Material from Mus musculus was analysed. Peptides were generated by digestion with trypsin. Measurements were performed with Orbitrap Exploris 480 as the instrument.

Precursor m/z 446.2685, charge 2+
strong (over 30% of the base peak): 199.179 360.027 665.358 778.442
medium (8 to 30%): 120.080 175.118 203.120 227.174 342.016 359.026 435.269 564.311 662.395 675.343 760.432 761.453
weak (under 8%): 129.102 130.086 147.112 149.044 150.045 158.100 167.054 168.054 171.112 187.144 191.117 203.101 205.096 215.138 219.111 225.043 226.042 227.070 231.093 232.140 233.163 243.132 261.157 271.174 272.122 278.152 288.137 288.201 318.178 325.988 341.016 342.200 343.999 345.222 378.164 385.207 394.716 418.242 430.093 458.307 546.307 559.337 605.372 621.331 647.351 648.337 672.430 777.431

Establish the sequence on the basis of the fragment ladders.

The precursor has m/z 446.2685 and charge 2+, which gives a neutral mass of 890.522 Da.

Reading the y ions from the C-terminus, with water plus a proton (19.018) as the start:
y1 175.118: +156.100 = R
y2 288.201: +113.083 = L/I
y3 435.269: +147.068 = F
y4 564.311: +129.042 = E
y5 665.358: +101.047 = T
y6 778.442: +113.084 = L/I
Final y -> MH+: 113.09 = L/I

ILTEFLR matches; calculated mass 890.523 Da. Caveat: nothing in these steps tells L from I.

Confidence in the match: high, 99%
Annotated peaks: 175.12 y1; 288.20 y2; 435.27 y3; 564.31 y4; 665.36 y5; 778.44 y6; 227.17 b2; 271.17 y2-NH3; 418.24 y3-NH3; 647.35 y5-H2O; 648.34 y5-NH3; 760.43 y6-H2O; 199.18 a2; 187.14 int LT-CO; 215.14 int LT; 233.16 int FL-CO; 261.16 int FL; 378.16 int TEF; 120.08 Imm-F